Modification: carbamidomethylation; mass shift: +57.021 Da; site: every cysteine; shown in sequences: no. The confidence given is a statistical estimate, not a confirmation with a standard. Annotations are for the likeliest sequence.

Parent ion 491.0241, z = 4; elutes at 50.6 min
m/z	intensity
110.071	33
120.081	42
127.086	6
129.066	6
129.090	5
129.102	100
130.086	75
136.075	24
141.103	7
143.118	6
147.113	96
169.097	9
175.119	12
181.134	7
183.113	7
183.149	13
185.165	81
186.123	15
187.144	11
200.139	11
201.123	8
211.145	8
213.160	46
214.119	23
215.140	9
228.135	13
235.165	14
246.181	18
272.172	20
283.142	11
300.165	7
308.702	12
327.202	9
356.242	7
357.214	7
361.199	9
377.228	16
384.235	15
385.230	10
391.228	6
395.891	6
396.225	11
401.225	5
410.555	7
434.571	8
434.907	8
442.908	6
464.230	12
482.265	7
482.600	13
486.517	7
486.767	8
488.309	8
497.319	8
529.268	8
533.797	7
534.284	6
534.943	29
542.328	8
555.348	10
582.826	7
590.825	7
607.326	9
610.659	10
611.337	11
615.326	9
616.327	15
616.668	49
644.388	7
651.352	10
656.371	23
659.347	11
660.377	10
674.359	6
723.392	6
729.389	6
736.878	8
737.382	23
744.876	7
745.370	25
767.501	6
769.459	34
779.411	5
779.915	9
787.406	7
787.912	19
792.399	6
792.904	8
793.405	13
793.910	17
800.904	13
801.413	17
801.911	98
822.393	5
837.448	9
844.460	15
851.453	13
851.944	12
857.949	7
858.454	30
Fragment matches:
- 129.10: y1-H2O
- 801.91: b12++
- 147.11: y1
- 130.09: y1-NH3
- 616.67: y14+++
- 120.08: imm F
- 110.07: imm H
- 858.45: b13++
- 534.94: b12+++
- 246.18: y2
- 793.91: b12-NH3++ isotope
- 384.24: b3
- 228.14: b2
- 793.41: b12-NH3++
- 200.14: a2
- 659.35: y10++
- 607.33: b9++
- 792.90: b12-H2O++
- 488.31: y4
- 486.77: prec-NH3++++
- 497.32: b4
- 533.80: b8++
- 486.52: prec-H2O++++
- 644.39: b5
- 590.83: y9++
- 356.24: a3
- 442.91: b10+++
- 391.23: b6++
Proposed peptide: INRIFHERFP(ox)FELVK
Estimated confidence: less likely
Competing matches: INRIFHERFP(ox)FEIVK - less likely

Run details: Organisms in this study: Homo sapiens and Mus musculus. Recorded for this sample: strain: C57BL/6; material: cerebellum; genotype: wild type; extract: whole tissue lysate (8 M urea); method: Orbitrap Exploris 480. Protein digestion was performed with trypsin. Acquired with HCD fragmentation.